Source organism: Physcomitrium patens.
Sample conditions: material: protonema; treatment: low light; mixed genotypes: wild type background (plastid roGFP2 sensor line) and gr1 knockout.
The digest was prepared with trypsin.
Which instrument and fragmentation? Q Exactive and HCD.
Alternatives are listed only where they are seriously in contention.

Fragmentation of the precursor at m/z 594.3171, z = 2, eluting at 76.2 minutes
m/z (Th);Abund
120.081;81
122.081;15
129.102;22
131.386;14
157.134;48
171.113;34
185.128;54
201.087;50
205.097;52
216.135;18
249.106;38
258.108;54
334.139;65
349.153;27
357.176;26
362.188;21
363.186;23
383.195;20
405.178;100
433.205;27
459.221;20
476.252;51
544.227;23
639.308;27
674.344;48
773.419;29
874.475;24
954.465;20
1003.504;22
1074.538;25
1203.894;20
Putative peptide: IAETVLQGGDGK
Assignment confidence: confident
PTMs: none; Molecular formula: C50H86N14O19; Matched intensity: 29%; Bonds covered: 6 of 11; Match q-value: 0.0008; Taxon: Physcomitrium patens; Neutral mass: 1186.620 Da
Matched peaks:
129.10	y1-H2O
157.13	a2
185.13	b2
433.21	y5
544.23	y6-NH3
674.34	y7
773.42	y8
874.48	y9
1003.50	y10
1074.54	y11